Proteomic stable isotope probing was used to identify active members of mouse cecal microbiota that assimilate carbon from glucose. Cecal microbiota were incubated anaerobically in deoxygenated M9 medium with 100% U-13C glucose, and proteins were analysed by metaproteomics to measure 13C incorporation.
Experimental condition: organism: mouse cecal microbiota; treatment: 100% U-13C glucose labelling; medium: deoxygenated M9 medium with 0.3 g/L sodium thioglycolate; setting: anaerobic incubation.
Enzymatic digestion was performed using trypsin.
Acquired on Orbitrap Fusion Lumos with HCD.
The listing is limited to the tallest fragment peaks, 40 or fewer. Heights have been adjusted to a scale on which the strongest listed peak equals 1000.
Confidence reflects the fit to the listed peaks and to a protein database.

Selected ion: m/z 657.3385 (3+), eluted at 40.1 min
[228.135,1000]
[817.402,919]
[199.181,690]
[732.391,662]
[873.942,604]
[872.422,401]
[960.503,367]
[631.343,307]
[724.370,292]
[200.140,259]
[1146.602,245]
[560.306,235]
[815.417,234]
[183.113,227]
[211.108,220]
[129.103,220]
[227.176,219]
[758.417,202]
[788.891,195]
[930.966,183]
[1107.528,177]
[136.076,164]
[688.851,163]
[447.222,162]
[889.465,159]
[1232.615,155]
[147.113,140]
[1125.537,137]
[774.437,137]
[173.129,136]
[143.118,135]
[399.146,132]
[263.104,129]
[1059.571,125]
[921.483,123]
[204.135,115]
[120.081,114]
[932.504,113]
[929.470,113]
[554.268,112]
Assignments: 129.10 -> y1-18 | 147.11 -> y1 | 199.18 -> a2 | 204.14 -> y2 | 227.18 -> b2 | 399.15 -> TC(cam)H internal | 447.22 -> y4 | 554.27 -> b11-18^2 | 560.31 -> y5 | 631.34 -> y6 | 732.39 -> y7 | 872.42 -> y17^2 | 932.50 -> y9 | 1107.53 -> b11-18 | 1125.54 -> b11 | 1232.62 -> y13
Hits:
  IITC(cam)HIGN(deam)GASITAIQDGK, strong
Elemental formula: C83H140N24O29S
Theoretical neutral mass: 1968.9939 Da
Precursor error: -0.1 ppm
Intensity explained: 38%
Bond coverage: 10 of 18
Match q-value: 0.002
Neutral mass: 1968.994 Da
Order taken from the database: T3-I6, G7-A10, Q16-D17